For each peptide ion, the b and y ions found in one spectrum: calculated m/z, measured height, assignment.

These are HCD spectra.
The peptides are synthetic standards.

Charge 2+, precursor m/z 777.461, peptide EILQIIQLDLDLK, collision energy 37
147.113 / 29 [y1]
243.134 / 82 [b2]
260.197 / 56 [y2]
356.218 / 37 [b3]
375.224 / 37 [y3]
484.277 / 32 [b4]
488.308 / 48 [y4]
603.335 / 47 [y5]
716.419 / 53 [y6]
844.477 / 56 [y7]
957.562 / 100 [y8]
1070.646 / 65 [y9]
1198.704 / 11 [y10]

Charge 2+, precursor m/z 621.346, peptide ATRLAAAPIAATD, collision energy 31
134.045 / 3 [y1]
173.092 / 17 [b2]
235.092 / 55 [y2]
306.130 / 6 [y3]
328.198 / 5 [b7++]
329.193 / 2 [b3]
376.724 / 100 [b8++]
377.167 / 3 [y4]
433.266 / 42 [b9++]
442.277 / 1 [b4]
468.785 / 50 [b10++]
504.303 / 8 [b11++]
513.314 / 3 [b5]
554.827 / 6 [b12++]
584.352 / 11 [b6]
587.304 / 9 [y6]
655.389 / 68 [b7]
658.341 / 1 [y7]
752.441 / 2 [b8]
865.525 / 48 [b9]
936.562 / 47 [b10]
1007.600 / 36 [b11]

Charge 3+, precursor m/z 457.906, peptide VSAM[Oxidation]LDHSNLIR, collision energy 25
175.119 / 5 [y1]
187.108 / 11 [b2]
288.203 / 1 [y2]
370.214 / 3 [y6++]
385.679 / 2 [b7++]
401.287 / 1 [y3]
427.728 / 3 [y7++]
484.270 / 8 [y8++]
515.330 / 3 [y4]
557.787 / 18 [y9++]
593.306 / 41 [y10++]
602.362 / 9 [y5]
633.291 / 1 [b6]
636.822 / 100 [y11++]
739.421 / 6 [y6]
854.448 / 5 [y7]
967.532 / 4 [y8]

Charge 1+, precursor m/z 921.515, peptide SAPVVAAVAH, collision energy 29
156.077 / 43 [y1]
227.114 / 61 [y2]
256.129 / 15 [b3]
326.182 / 56 [y3]
355.198 / 39 [b4]
397.219 / 55 [y4]
454.266 / 37 [b5]
468.257 / 55 [y5]
525.303 / 55 [b6]
567.325 / 27 [y6]
596.340 / 100 [b7]
666.393 / 2 [y7]
695.409 / 61 [b8]
763.446 / 41 [y8]
766.446 / 28 [b9]
834.483 / 2 [y9]

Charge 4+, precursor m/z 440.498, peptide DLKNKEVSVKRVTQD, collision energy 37
134.045 / 100 [y1]
229.118 / 25 [b2]
262.103 / 5 [y2]
357.213 / 13 [b3]
364.701 / 18 [b6++]
373.711 / 4 [y6++]
414.235 / 11 [b7++]
423.246 / 7 [y7++]
433.258 / 6 [b11+++]
457.751 / 8 [b8++]
466.762 / 18 [y8++]
471.256 / 29 [b4]
516.296 / 12 [y9++]
580.817 / 6 [y10++]
599.351 / 21 [b5]
728.394 / 12 [b6]
746.416 / 11 [y6]
845.484 / 4 [y7]
932.516 / 9 [y8]
1031.584 / 4 [y9]

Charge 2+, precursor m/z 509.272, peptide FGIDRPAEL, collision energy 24
132.102 / 29 [y1]
205.097 / 47 [b2]
261.145 / 7 [y2]
318.181 / 12 [b3]
379.203 / 6 [b7++]
407.227 / 16 [y7++]
429.234 / 21 [y4]
433.208 / 9 [b4]
435.738 / 3 [y8++]
443.725 / 83 [b8++]
585.336 / 18 [y5]
589.309 / 25 [b5]
686.362 / 2 [b6]
700.362 / 100 [y6]
757.399 / 24 [b7]
813.446 / 59 [y7]
870.468 / 97 [y8]
886.442 / 52 [b8]

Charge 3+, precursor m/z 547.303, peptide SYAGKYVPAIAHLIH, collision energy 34
156.077 / 100 [y1]
251.103 / 71 [b2]
260.156 / 28 [y4++]
269.161 / 40 [y2]
295.674 / 26 [y5++]
322.140 / 15 [b3]
352.216 / 14 [y6++]
379.161 / 6 [b4]
382.245 / 29 [y3]
385.198 / 1 [b7++]
387.735 / 4 [y7++]
433.724 / 9 [b8++]
436.261 / 64 [y8++]
469.243 / 3 [b9++]
485.795 / 5 [y9++]
507.256 / 12 [b5]
519.304 / 78 [y4]
525.785 / 1 [b10++]
567.327 / 2 [y10++]
590.341 / 54 [y5]
629.833 / 10 [b12++]
631.374 / 3 [y11++]
659.885 / 5 [y12++]
670.320 / 34 [b6]
686.375 / 4 [b13++]
695.404 / 8 [y13++]
703.425 / 24 [y6]
769.388 / 48 [b7]
774.462 / 19 [y7]
871.515 / 71 [y8]
937.478 / 35 [b9]
970.583 / 8 [y9]
1050.562 / 4 [b10]
1121.599 / 10 [b11]
1133.647 / 6 [y10]